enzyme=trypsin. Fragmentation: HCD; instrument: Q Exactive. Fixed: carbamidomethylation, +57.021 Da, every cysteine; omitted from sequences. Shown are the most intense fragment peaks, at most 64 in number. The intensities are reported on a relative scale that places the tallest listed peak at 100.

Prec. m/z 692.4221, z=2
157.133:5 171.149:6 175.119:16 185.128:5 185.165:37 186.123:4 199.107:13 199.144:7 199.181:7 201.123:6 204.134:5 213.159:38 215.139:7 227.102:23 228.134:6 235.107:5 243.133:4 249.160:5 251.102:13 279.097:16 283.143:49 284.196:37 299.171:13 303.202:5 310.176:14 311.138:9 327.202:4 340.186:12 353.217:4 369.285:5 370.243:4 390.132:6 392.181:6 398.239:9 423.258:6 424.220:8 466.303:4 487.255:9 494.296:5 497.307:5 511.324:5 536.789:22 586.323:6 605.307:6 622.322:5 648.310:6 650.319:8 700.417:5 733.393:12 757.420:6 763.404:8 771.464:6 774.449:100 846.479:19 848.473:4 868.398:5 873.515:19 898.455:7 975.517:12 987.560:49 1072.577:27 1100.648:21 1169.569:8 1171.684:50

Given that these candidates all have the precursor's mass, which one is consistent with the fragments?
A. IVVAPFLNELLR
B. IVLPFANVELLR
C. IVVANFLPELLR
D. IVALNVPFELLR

D, peptide IVALNVPFELLR. Totals of matched b and y ions: 3 for A, 3 for B, 4 for C and 9 for D.

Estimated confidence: 99%
What each peak is: 175.119 -> y_1; 774.449 -> y_6; 873.515 -> y_7; 987.560 -> y_8; 1100.648 -> y_9; 1171.684 -> y_10; 213.159 -> b_2; 284.196 -> b_3; 511.324 -> b_5; 757.420 -> y_6-NH3; 494.296 -> b_5-NH3; 185.165 -> a_2; 157.133 -> AL-CO internal; 185.128 -> AL internal; 215.139 -> EL-CO internal; 228.134 -> LN internal; 243.133 -> EL internal; 299.171 -> ALN internal; 327.202 -> LNV internal; 398.239 -> VALN internal; 487.255 -> PFEL internal